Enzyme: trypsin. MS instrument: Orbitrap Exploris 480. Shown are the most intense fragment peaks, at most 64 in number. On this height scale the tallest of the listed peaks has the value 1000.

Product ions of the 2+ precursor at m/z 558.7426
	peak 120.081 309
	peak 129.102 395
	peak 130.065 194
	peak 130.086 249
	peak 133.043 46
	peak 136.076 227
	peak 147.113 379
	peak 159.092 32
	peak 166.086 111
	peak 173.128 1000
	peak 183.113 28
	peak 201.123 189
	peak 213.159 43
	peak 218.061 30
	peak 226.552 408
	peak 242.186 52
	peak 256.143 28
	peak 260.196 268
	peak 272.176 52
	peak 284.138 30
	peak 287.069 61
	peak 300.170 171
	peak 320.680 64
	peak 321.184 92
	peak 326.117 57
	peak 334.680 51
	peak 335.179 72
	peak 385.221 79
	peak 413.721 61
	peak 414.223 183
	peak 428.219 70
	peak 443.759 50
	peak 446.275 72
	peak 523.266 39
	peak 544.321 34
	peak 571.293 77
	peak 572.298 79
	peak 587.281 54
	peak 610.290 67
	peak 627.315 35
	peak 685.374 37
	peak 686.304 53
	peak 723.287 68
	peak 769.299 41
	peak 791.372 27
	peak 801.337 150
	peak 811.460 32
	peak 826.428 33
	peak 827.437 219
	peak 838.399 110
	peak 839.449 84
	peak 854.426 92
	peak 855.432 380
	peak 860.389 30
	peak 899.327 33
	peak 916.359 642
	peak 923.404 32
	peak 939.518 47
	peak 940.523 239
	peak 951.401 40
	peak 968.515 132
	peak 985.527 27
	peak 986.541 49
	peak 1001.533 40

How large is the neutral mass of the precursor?
Applying (m/z − 1.00728) × 2 yields 1115.471 Da.

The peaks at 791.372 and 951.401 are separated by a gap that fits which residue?
A gap of 160.029 fits cysteine (C) with carbamidomethylation, residue mass 160.031.

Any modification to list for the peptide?
Yes. To report: carbamidomethylation on C8.

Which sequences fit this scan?
SLDDRFGC[+57.0215]F 0.99

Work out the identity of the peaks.
a2 at 173.128, y7 at 916.359, immonium F at 120.081, b2 at 201.123, y6 at 801.337, y1 at 166.086, y2 at 326.117, b5 at 587.281, y5 at 686.304, immonium C(cam) at 133.043, b8 at 951.401, y7-NH3 at 899.327, a8 at 923.404, b2-H2O at 183.113, b7 at 791.372

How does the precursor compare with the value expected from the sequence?
Calc. m/z 558.7426, error 0.0 ppm.